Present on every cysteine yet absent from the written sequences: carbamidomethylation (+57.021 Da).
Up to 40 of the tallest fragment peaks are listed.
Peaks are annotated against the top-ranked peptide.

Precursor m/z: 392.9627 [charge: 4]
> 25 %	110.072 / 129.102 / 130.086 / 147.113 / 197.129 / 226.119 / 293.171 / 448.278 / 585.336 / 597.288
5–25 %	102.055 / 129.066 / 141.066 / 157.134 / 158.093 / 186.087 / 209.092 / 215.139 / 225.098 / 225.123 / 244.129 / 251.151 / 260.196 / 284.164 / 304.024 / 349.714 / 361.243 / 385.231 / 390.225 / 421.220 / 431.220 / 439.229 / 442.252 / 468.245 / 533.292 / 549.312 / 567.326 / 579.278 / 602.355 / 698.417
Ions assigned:
102.055 a1
110.072 H immonium
129.102 y1-H2O
130.086 y1-NH3
147.113 y1
158.093 int. AN-CO
186.087 int. AN
215.139 a2
225.098 int. HS
225.123 b2-H2O
244.129 int. DK
251.151 int. LH
260.196 y2
284.164 y5-H2O++
293.171 y5++
349.714 y6++
361.243 y3
385.231 y7++
439.229 int. LHST
442.252 y8++
448.278 y4
468.245 b4-H2O
533.292 y10-H2O++
567.326 y5-H2O
585.336 y5
597.288 b5-H2O
698.417 y6
Proposed peptide: ELDKEANALHSTLK
How sure: confident
Elemental formula: C67H113N19O24
Monoisotopic mass: 1567.8206 Da
Mass error: +0.7 ppm
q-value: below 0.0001
Species: Helicobacter cinaedi
Precursor neutral mass: 1567.822 Da

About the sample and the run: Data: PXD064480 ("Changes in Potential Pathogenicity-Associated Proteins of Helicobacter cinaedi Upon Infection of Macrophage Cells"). Species of origin: Helicobacter cinaedi CCUG 18818 = ATCC BAA-847. Experimental condition: strain: ATCC BAA-847. Peptides were produced with trypsin as the protease. These spectra were measured on Q Exactive HF.